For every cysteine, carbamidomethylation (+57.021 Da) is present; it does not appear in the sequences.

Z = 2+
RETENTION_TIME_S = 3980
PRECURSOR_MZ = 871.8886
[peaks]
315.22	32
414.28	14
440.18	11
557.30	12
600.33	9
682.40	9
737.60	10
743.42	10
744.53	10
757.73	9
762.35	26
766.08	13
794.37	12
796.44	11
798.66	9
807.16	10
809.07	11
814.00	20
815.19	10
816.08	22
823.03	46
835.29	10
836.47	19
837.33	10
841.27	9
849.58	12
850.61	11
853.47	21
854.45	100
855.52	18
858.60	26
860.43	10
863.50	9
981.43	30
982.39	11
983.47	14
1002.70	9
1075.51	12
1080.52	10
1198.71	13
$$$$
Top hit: EAYDIAVNAGATFSGCP (confidence 90%)
Mods: only the fixed ones | Molecular formula: C75H111N19O27S | Intensity explained: 21% | Bonds covered: 4 of 16 | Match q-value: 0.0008 | Precursor neutral mass: 1741.763 Da
What each peak is:
- y3-H2O, 315.22
- b7-H2O, 744.53
- b7, 762.35
- y8, 796.44
- y10, 981.43
- y10 13C, 982.39
- b11, 1075.51
- y11, 1080.52

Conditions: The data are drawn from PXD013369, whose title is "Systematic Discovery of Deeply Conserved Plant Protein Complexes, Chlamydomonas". The sample analysed here came from Chlamydomonas reinhardtii. Co-fractionation mass spectrometry (CF-MS) of Chlamydomonas reinhardtii native protein extracts, used to find conserved plant protein complexes. Whole-organism extract of strain UTEX 90 was separated by size exclusion and by ion exchange chromatography. An attempted nuclear extract of the cell-wall-less strain UTEX 2337 was separated by size exclusion. Each fraction was analysed by LC-MS/MS. Experimental condition: run type: fraction series; material: whole cells; fraction: 50. Proteins were proteolysed with trypsin. Tandem mass spectra were obtained by CID. Fragments were measured at unit resolution, so match them within 0.5 m/z.